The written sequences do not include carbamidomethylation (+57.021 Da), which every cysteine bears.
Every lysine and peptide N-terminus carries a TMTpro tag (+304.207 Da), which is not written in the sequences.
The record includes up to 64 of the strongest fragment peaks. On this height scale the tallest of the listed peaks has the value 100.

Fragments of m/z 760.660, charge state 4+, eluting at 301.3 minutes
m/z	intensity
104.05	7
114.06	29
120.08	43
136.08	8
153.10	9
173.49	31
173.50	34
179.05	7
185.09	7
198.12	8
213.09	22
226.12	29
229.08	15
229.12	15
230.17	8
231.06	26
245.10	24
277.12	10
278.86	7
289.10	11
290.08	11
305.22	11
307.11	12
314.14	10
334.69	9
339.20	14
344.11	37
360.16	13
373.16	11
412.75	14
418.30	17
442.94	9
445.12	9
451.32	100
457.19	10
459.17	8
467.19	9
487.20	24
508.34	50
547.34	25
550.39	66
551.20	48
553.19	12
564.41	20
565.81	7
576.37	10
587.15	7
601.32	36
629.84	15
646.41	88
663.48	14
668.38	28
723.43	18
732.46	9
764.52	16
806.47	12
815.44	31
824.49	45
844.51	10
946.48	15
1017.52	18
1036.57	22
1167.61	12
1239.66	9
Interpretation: LEVPTDGNAGLLAEPQIAMFCGK
P(correct): 99%
Calculated mass: 3038.6066 Da
Matched intensity: 38%
Bond coverage: 12 of 22
Protein: Amyloid-beta precursor protein (App, P12023)
Residues: 18-40
Species: Mus musculus
Neutral mass: 3038.611 Da
Peptide ends: one end was not made by the enzyme
Explained peaks:
104.05 imm. M
120.08 imm. F
305.22 whole tag
314.14 int. PTD
334.69 y3++
339.20 int. PQI
418.30 b1+
451.32 y1+
508.34 y2+
547.34 b2+
565.81 y7++
629.84 y8++
646.41 b3+
668.38 y3+
815.44 y4+
844.51 b5+
946.48 y5+
1017.52 y6+

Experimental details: The analysed material came from Mus musculus. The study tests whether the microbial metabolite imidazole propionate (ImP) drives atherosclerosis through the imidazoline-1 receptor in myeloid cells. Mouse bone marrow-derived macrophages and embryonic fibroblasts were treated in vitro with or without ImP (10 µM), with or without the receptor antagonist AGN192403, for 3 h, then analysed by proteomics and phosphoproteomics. Protein cleavage by trypsin. Run on Orbitrap Fusion, fragmented with HCD.